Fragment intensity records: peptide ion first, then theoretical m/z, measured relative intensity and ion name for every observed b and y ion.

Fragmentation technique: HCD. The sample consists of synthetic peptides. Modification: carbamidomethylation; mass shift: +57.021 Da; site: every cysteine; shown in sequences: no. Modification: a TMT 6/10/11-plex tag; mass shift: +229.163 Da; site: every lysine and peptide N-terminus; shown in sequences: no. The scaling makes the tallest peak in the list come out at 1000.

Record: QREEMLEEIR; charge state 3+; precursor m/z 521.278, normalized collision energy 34
175.119:920 [y1]
257.669:160 [b2(2+)]
288.203:1000 [y2]
322.190:100 [b3(2+)]
358.229:140 [b1]
386.711:350 [b4(2+)]
417.246:140 [y3]
452.231:210 [b5(2+)]
508.773:230 [b6(2+)]
546.288:270 [y4]
573.295:750 [b7(2+)]
637.816:640 [b8(2+)]
643.372:40 [b3]
659.372:400 [y5]
694.358:90 [b9(2+)]
790.413:190 [y6]
903.456:90 [b5]
919.455:120 [y7]
1048.498:100 [y8]
1145.582:90 [b7]

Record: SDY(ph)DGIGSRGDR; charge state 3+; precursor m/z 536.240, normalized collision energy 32
175.119:230 [y1]
252.138:10 [y4(2+)]
295.654:50 [y5(2+)]
317.202:10 [b1]
324.165:240 [y6(2+)]
347.167:40 [y3]
380.707:90 [y7(2+)]
409.217:1000 [y8(2+)]
432.229:80 [b2]
588.246:80 [y10(2+)]
630.777:20 [b9(2+)]
645.759:10 [y11(2+)]
675.259:20 [b3]
716.801:160 [b11(2+)]
790.286:190 [b4]
847.307:90 [b5]
960.391:30 [b6]

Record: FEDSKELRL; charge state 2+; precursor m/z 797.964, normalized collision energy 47
132.102:40 [y1]
288.203:1000 [y2]
377.239:430 [b1]
401.287:580 [y3]
506.281:350 [b2]
530.330:100 [y4]
621.308:1000 [b3]
708.340:210 [b4]
974.620:420 [y6]
1089.646:70 [y7]
1307.725:170 [b7]

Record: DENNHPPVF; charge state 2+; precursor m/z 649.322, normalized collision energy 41
166.086:20 [y1]
265.155:70 [y2]
345.197:150 [b1]
362.207:200 [y3]
420.196:100 [b5(2+)]
459.260:390 [y4]
468.722:10 [b6(2+)]
474.240:150 [b2]
588.283:350 [b3]
702.326:1000 [b4]
839.385:150 [b5]

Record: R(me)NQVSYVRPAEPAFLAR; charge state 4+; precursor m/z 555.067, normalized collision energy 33
175.119:500 [y1]
246.156:50 [y2]
257.669:130 [b2(2+)]
321.698:120 [b3(2+)]
337.703:310 [y6(2+)]
359.240:90 [y3]
371.232:50 [b4(2+)]
414.748:60 [b5(2+)]
416.245:530 [b8(3+)]
472.275:40 [b10(3+)]
486.269:60 [y9(2+)]
496.280:240 [b6(2+)]
506.309:370 [y4]
515.290:1000 [b11(3+)]
545.814:120 [b7(2+)]
547.641:70 [b12(3+)]
571.320:250 [b13(3+)]
577.346:120 [y5]
613.854:120 [y11(2+)]
620.342:520 [b14(3+)]
623.865:90 [b8(2+)]
658.037:360 [b15(3+)]
674.398:720 [y6]
681.716:230 [b16(3+)]
695.385:210 [y12(2+)]
738.902:600 [y13(2+)]
772.431:70 [b11(2+)]
788.436:100 [y14(2+)]
803.441:100 [y7]
852.465:90 [y15(2+)]
856.476:180 [b13(2+)]
930.010:220 [b14(2+)]
971.531:170 [y9]